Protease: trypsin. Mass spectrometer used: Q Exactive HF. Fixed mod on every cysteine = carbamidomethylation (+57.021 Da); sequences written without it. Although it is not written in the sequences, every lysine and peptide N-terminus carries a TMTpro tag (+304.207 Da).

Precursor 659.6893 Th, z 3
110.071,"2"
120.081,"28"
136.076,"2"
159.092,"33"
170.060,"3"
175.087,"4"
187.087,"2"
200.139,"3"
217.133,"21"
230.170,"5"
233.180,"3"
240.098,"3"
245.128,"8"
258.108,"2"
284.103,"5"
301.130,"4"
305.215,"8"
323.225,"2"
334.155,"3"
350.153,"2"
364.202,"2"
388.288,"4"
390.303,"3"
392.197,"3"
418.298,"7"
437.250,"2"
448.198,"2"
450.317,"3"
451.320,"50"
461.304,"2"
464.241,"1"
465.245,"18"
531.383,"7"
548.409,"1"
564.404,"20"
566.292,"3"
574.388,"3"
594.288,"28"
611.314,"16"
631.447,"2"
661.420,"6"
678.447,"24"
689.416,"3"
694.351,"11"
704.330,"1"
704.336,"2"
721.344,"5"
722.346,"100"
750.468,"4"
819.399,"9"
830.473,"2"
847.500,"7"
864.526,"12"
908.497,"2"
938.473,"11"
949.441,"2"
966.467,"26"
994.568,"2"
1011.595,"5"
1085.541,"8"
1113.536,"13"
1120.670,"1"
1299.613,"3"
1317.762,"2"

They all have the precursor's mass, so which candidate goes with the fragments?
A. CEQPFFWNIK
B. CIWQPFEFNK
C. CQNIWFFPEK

Option A.

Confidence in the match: 99%
Peak identities: 120.081: F immonium; 159.092: W immonium; 217.133: int PF-CO; 240.098: int EQ-H2O; 245.128: int PF; 258.108: int EQ; 301.130: int WN; 305.215: intact tag; 334.155: int FW; 392.197: int PFF; 437.250: a1; 448.198: int FWN; 451.320: y1; 465.245: b1; 564.404: y2; 566.292: a2; 594.288: b2; 661.420: y3-NH3; 678.447: y3; 694.351: a3; 704.336: b3-H2O; 722.346: b3; 819.399: b4; 847.500: y4-NH3; 864.526: y4; 938.473: a5; 949.441: b5-NH3; 966.467: b5; 994.568: y5-NH3; 1011.595: y5; 1085.541: a6; 1113.536: b6; 1299.613: b7